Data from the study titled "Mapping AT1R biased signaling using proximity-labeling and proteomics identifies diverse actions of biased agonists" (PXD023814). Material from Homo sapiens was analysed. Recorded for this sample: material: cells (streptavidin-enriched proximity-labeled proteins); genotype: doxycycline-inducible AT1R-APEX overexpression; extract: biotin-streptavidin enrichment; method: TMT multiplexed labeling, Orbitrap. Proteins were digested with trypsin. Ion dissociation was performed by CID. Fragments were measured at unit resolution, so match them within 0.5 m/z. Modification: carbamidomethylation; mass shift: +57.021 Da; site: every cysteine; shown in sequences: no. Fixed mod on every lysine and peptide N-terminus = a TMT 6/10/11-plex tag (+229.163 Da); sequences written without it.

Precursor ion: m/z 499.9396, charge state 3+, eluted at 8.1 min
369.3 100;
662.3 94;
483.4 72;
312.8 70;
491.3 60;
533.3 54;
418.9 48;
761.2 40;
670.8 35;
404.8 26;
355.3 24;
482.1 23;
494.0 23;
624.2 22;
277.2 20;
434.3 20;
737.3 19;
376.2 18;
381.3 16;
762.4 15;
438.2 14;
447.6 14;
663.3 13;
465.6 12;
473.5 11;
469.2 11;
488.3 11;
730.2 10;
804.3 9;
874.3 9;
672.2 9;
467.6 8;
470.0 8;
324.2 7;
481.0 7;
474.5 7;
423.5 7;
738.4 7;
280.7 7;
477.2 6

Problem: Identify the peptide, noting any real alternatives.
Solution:
  AHDALVEVCVR (0.99)

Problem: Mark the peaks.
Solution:
  369.3 b5(2+)
  662.3 y5 or b10(2+)
  483.4 b7(2+)
  312.8 b4(2+)
  533.3 y4
  418.9 b6(2+)
  761.2 y6
  494.0 precursor-18(3+)
  624.2 b4
  277.2 b3(2+)
  434.3 y3
  737.3 b5
  381.3 y6(2+)
  762.4 y6+i
  438.2 b2
  473.5 y8(2+)
  874.3 y7
  738.4 b5+i

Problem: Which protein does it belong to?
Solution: Plexin-A1 (PLXNA1, Q9UIW2), residues 932 to 942.